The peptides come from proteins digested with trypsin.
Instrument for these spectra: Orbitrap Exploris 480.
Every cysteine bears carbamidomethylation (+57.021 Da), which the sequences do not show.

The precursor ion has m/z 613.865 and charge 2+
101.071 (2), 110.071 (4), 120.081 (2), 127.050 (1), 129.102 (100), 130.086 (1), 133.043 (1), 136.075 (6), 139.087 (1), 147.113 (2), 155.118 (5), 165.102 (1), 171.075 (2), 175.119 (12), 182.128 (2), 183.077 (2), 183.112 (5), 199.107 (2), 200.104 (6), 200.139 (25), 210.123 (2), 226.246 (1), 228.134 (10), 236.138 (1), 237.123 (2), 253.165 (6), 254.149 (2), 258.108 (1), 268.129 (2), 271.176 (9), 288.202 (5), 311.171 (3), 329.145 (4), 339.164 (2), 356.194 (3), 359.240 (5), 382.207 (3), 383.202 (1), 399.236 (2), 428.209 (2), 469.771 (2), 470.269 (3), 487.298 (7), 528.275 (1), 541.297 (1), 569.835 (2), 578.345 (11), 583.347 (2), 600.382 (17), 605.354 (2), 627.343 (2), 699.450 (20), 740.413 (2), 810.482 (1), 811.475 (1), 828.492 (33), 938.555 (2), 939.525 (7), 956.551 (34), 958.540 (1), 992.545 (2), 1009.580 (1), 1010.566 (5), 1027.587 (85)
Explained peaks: [(1027.587, "y9"), (956.551, "y8"), (828.492, "y7"), (200.139, "b2"), (699.450, "y6"), (600.382, "y5"), (175.119, "y1"), (578.345, "y10²⁺"), (271.176, "b3"), (487.298, "y4"), (939.525, "b9"), (253.165, "b3-H2O"), (200.104, "AQ internal"), (359.240, "y3"), (1010.566, "y9-NH3"), (183.112, "b2-NH3"), (288.202, "y2"), (329.145, "AQE internal"), (470.269, "b9²⁺"), (382.207, "b4-NH3"), (101.071, "imm Q"), (469.771, "y8-H2O²⁺"), (605.354, "parent-NH3²⁺"), (627.343, "b6"), (182.128, "b2-H2O"), (399.236, "b4"), (569.835, "y10-NH3²⁺"), (254.149, "b3-NH3"), (810.482, "y7-H2O"), (528.275, "b5"), (1009.580, "y9-H2O"), (258.108, "QE internal")]
Peptide call: AKAQEVLQAIR
Match confidence: 0.99
Runners-up: none found
Modified residues: none
Calculated monoisotopic mass: 1225.7143 Da
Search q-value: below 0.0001
Precursor neutral mass: 1225.715 Da
Order not shown by the fragments: none